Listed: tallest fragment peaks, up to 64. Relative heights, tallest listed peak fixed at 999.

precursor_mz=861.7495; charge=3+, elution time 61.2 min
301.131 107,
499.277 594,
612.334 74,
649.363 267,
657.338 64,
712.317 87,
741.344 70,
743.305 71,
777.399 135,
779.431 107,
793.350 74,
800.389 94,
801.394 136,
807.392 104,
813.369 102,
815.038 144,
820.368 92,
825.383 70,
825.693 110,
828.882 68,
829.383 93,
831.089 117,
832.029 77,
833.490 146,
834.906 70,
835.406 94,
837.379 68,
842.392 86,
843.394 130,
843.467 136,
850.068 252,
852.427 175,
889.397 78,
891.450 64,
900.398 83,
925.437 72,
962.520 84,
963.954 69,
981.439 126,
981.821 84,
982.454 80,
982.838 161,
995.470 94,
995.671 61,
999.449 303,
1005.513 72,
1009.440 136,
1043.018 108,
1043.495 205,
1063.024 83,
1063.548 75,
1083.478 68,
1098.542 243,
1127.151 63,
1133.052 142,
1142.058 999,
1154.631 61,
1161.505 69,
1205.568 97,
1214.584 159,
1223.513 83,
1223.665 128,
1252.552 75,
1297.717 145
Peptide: YHSADDILDAGLDQQQRPQYIH
Probability: 90%
Modified residues: none
Elemental formula: C112H167N33O38
Error: +4.5 ppm
Explained intensity: 31%
Cleavages seen: 10 of 21
Specificity: one end was not made by the enzyme
Order not shown by the fragments: D6-I7, A10-R17, P18-I21
Fragment matches: 301.131 b2, 657.338 y5, 777.399 y13^2, 807.392 y21^3, 834.906 y14^2, 835.406 y14^2 M+1, 891.450 y15^2, 963.954 b17^2, 1005.513 y17^2, 1063.024 y18^2, 1083.478 b10-18, 1098.542 y19^2, 1133.052 y20-18^2, 1142.058 y20^2, 1205.568 b21-18^2, 1214.584 b21^2

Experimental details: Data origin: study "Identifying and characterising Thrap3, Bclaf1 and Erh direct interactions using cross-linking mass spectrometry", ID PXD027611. Taxon: Mus musculus. Sample details: strain: mouse embryonic stem cells; material: nuclear extract; treatment: DSSO cross-linking; extract: anti-ARID1A immunoprecipitation, high-pH reversed-phase fractionated. Peptides were produced with trypsin as the protease. The instrument in this experiment was Orbitrap Fusion Lumos; ions were fragmented by CID.